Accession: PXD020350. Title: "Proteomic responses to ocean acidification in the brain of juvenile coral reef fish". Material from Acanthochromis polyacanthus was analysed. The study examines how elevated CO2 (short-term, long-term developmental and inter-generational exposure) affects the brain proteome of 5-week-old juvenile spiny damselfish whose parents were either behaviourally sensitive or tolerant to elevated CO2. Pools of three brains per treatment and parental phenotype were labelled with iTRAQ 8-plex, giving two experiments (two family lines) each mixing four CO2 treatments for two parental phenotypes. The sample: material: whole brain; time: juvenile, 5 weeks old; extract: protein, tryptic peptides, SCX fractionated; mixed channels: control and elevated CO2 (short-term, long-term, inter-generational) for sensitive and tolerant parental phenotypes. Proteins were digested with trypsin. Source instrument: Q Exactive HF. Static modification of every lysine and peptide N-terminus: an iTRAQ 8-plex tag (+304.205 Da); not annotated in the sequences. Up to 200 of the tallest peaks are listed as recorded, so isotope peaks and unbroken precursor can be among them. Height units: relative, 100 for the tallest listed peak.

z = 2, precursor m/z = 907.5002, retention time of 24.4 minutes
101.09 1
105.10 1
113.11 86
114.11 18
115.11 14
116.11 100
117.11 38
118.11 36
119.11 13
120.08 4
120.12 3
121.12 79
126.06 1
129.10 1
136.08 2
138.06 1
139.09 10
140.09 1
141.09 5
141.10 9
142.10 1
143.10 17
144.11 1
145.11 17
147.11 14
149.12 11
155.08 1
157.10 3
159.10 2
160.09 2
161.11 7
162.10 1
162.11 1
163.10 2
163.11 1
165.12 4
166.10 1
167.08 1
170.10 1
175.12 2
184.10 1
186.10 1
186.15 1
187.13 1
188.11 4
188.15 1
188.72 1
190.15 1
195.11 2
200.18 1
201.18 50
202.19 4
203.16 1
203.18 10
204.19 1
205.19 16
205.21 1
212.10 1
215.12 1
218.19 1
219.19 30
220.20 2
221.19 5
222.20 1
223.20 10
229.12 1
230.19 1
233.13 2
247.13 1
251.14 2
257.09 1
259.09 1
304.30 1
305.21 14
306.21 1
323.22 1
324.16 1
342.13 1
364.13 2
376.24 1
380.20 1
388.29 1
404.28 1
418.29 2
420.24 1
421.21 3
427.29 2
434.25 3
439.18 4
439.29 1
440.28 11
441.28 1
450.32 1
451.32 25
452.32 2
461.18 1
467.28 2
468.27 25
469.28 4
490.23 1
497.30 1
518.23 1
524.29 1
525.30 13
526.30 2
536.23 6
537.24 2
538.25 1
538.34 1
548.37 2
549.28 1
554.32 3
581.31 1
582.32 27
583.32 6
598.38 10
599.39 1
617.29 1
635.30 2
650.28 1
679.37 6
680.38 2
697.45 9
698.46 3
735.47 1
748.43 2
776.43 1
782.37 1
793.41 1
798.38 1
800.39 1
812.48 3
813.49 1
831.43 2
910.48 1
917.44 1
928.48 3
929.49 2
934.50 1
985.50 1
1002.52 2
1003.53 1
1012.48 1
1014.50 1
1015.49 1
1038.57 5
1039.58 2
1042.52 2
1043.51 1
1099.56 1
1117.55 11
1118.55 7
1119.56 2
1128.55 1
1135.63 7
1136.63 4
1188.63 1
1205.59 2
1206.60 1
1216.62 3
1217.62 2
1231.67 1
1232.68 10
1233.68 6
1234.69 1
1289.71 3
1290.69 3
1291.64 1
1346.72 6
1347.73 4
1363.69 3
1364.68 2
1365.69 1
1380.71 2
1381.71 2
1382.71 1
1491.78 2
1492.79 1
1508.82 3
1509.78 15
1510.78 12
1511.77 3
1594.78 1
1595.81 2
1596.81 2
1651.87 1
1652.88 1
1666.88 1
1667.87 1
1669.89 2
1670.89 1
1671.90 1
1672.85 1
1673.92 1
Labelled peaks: 451.32 y1+; 598.38 y2+; 697.45 y3+; 812.48 y4+; 1038.57 y6+; 1135.63 y7+; 1232.68 y8+; 1289.71 y9+; 1346.72 y10+; 468.27 b1+; 525.30 b2+; 582.32 b3+; 679.37 b4+; 1002.52 b7+; 1117.55 b8+; 1216.62 b9+; 1363.69 b10+; 440.28 a1+; 497.30 a2+; 554.32 a3+; 324.16 int(PPE); 342.13 int(PED); 421.21 int(PPPE); 439.18 int(PPED); 536.23 int(PPPED); 538.25 int(PPEDV); 635.30 int(PPPEDV); 136.08 immonium Y; 305.21 intact tag; 113.11 tag reporter; 114.11 tag reporter; 115.11 tag reporter; 116.11 tag reporter; 117.11 tag reporter; 118.11 tag reporter; 119.11 tag reporter; 120.12 tag reporter; 121.12 tag reporter; 306.21 intact tag 13C; 441.28 a1+ 13C; 452.32 y1+ 13C; 469.28 b1+ 13C; 526.30 b2+ 13C; 537.24 int(PPPED) 13C; 583.32 b3+ 13C; 599.39 y2+ 13C; 680.38 b4+ 13C; 698.46 y3+ 13C; 1003.53 b7+ 13C; 1039.58 y6+ 13C; 1118.55 b8+ 13C; 1136.63 y7+ 13C; 1217.62 b9+ 13C; 1233.68 y8+ 13C; 1234.69 y8+ 13C2; 1347.73 y10+ 13C
Best match: YGGPPPEDVFK
Reliability: 99%
Runners-up: n/a
Modifications: only the fixed ones
Precursor mass error: -0.7 ppm
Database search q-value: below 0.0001
Measured neutral mass: 1812.986 Da